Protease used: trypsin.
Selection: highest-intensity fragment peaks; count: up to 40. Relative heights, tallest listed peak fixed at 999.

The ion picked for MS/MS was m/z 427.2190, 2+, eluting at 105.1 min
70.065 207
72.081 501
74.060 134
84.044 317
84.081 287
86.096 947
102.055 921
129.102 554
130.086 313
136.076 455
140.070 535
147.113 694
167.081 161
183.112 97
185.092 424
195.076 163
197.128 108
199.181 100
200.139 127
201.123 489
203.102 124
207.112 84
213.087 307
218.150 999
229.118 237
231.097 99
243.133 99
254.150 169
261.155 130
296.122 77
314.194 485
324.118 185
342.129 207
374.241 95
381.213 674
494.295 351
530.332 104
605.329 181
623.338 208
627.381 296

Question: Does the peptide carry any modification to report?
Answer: No, none to report.

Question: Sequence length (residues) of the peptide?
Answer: It contains 7 residues.

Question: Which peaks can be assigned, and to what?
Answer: 147.113 y1 +K, 218.150 y2 +A, 381.213 y3 +Y, 494.295 y4 +L, 623.338 y5 +E, 231.097 b2 +ET, 129.102 y1-H2O, 130.086 y1-NH3, 200.139 y2-H2O, 201.123 y2-NH3, 605.329 y5-H2O, 213.087 b2-H2O, 342.129 b3-H2O, 102.055 a1, 203.102 a2, 243.133 internal-EL, 74.060 imm. T, 84.044 imm. E-H2O, 84.081 imm. K-NH3, 86.096 imm. L/I, 136.076 imm. Y

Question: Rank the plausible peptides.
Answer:
1. ETELYAK [0.99]

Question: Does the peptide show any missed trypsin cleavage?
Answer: It has none.

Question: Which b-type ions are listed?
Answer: b2.